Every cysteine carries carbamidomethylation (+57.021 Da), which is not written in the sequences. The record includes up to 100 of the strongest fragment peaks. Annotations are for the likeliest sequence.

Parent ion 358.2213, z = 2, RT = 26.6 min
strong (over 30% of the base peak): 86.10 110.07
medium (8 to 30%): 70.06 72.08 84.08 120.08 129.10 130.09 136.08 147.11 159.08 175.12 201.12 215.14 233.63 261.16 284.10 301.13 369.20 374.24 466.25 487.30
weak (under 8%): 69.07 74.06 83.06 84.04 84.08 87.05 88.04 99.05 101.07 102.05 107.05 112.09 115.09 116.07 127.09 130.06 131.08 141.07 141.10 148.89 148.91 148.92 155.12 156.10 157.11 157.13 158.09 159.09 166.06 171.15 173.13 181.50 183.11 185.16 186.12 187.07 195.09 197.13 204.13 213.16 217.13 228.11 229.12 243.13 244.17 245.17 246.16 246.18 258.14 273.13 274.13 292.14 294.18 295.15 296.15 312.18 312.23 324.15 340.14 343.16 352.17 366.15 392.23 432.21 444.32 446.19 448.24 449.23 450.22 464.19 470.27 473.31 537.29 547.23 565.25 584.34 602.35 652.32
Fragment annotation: 147.11: y1 +K; 204.13: y2 +G; 261.16: y3 +G; 374.24: y4 +L; 473.31: y5 +V; 602.35: y6 +E; 243.13: b2 +LE; 129.10: y1-H2O; 130.09: y1-NH3; 186.12: y2-H2O; 584.34: y6-H2O; 215.14: a2; 72.08: Imm-V; 84.04: Imm-E-H2O; 84.08: Imm-K-NH3; 86.10: Imm-L/I; 102.05: Imm-E
Peptide matches: {"LEVLGGK": "confident"}
Modifications: none; Elemental formula: C32H58N8O10; Theoretical neutral mass: 714.4276 Da; Precursor mass error: +0.6 ppm; Cleavages seen: 6 of 6; Protein match: isoleucine--tRNA ligase (TGME49_207640, S8FC74); Location: 1096-1102; Organism: Toxoplasma gondii; Precursor neutral mass: 714.428 Da
Likely interfering peptide: YHYTVIDAPGHR/4 at m/z 357.93, with 175.12: y1; 301.13: b2; 312.18: y2; 369.20: y3; 464.19: b3; 466.25: y4; 537.29: y5; 652.32: y6

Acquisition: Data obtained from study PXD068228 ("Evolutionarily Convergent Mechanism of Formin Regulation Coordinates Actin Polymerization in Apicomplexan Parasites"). The specimen is from Toxoplasma gondii ME49. Sample conditions: strain: ME49; extract: in-gel tryptic digest. Proteins were proteolysed with trypsin. Acquisition was done on Orbitrap Eclipse.